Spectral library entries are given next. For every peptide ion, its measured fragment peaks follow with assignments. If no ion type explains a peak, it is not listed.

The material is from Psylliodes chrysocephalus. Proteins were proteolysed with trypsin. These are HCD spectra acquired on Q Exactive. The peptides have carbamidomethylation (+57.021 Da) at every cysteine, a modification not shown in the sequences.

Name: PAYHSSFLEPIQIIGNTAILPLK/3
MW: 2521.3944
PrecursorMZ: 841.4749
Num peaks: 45
183.149 28 int(PI-CO)
211.144 20 int(PI)
214.155 7 int(IQ-CO)
216.098 7 int(NT)
227.102 7 int(EP)
242.150 11 int(IQ)
260.197 5 y2
339.202 57 int(PIQ)
344.154 4 int(GNTA)
357.250 64 y3
452.219 7 b8++
452.287 9 int(PIQI)
469.218 7 b4
470.334 28 y4
516.743 17 b9++
556.256 8 b5
565.270 60 b10++
565.368 5 int(PIQII)
583.417 6 y5
621.811 10 b11++
631.897 7 y12-H2O++
643.284 5 b6
654.456 8 y6
685.841 37 b12++
742.386 14 b13++
755.506 8 y7
762.363 4 a7
772.335 6 b7-H2O
790.352 18 b7
869.554 12 y8
885.424 4 b8-H2O
903.439 26 b8
909.542 6 y9-NH3
926.569 67 y9
1004.489 5 a9
1014.469 9 b9-H2O
1032.479 100 b9
1039.653 53 y10
1129.533 4 b10
1152.737 25 y11
1242.617 24 b11
1263.766 6 y12-NH3
1280.793 16 y12
1370.672 14 b12
1483.758 6 b13
Estimated confidence: 99%

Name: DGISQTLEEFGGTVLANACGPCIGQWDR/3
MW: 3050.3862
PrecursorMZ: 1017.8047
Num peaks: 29
216.098 29 int(SQ)
286.140 16 b3
290.146 16 y2
373.171 9 b4
476.225 22 y3
501.231 8 b5
516.239 21 y8++
584.267 10 b6-H2O
602.279 11 b6
604.285 9 y4
624.765 15 y10++
661.306 100 y5
697.350 10 b7-H2O
715.364 10 b7
774.391 18 y6
826.384 10 b8-H2O
955.438 8 b9-H2O
973.440 15 b9
1031.473 42 y8
1088.493 72 y9
1120.518 11 b10
1248.522 56 y10
1317.594 22 b13-H2O
1319.567 26 y11
1335.608 9 b13
1416.650 16 b14-H2O
1433.607 38 y12
1504.637 20 y13
1617.717 10 y14
Estimated confidence: 99%

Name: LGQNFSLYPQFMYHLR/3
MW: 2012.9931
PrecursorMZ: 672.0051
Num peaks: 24
171.113 23 b2
173.129 11 int(SL-CO)
175.119 15 y1
186.087 9 int(GQ)
201.124 17 int(SL)
223.155 9 int(HL-CO)
226.118 30 int(PQ)
234.123 11 int(NF-CO)
251.150 17 int(HL)
262.117 15 int(NF)
288.203 8 y2
299.172 12 b3
300.129 8 int(GQN)
425.263 13 y3
489.239 8 y7-NH3++
546.275 78 y8++
588.325 26 y4
627.807 23 y9++
629.304 8 b6-H2O
719.365 30 y5
866.433 50 y6
994.492 19 y7
1091.545 100 y8
1254.607 17 y9
Estimated confidence: 99%

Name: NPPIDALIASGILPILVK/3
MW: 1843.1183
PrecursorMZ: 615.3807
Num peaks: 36
129.102 7 y1-H2O
130.086 8 y1-NH3
147.113 20 y1
183.149 16 int(PI-CO)
184.108 15 a2
185.128 8 int(AL)
211.144 17 int(PI)
212.102 11 b2
246.180 16 y2
258.145 13 int(SGI)
292.131 10 b3-NH3
308.197 15 int(PPI)
324.227 26 int(ILP)
326.170 8 int(PID)
359.265 24 y3
397.208 9 int(PIDA)
423.223 18 int(PPID)
437.313 8 int(ILPI)
494.260 8 int(PPIDA)
496.827 7 y10-H2O++
510.292 4 int(PIDAL)
569.402 100 y5
591.279 15 b6-NH3
607.341 14 int(PPIDAL)
608.303 31 b6
682.487 54 y6
693.396 4 a7
704.359 27 b7-NH3
721.388 97 b7
795.569 12 y7
817.444 7 b8-NH3
834.472 38 b8
852.591 42 y8
939.625 45 y9
1010.665 31 y10
1049.553 7 b11
Estimated confidence: 99%

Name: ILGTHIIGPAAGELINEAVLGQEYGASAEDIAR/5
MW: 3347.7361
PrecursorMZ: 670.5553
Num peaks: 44
244.093 24 int(NE)
246.156 11 y2
258.109 12 int(QE)
299.172 12 int(LGQ)
300.154 9 int(GEL)
315.130 41 int(NEA)
359.239 20 y3
381.191 6 y7++
414.197 12 int(NEAV)
428.214 15 int(INEA)
474.268 29 y4
487.294 8 b10++
522.305 9 b5
522.815 13 b11++
551.331 15 b12++
603.310 54 y5
615.846 68 b13++
635.389 14 b6
646.301 6 y12-H2O++
672.388 35 b14++
674.347 47 y6
728.930 13 b15++
740.356 9 y14++
748.473 21 b7
761.379 86 y7
785.951 9 b16++
786.453 10 b16++ M+1
805.494 19 b8
832.415 25 y8
850.474 26 b17++
871.423 7 y9-H2O
885.995 12 b18++
889.438 100 y9
935.531 8 b19++
973.584 16 b10
1044.623 14 b11
1052.502 45 y10
1101.638 8 b12
1181.546 20 y11
1230.682 31 b13
1343.770 12 b14
1366.624 15 y13
1456.861 8 b15
1479.717 7 y14
Estimated confidence: 99%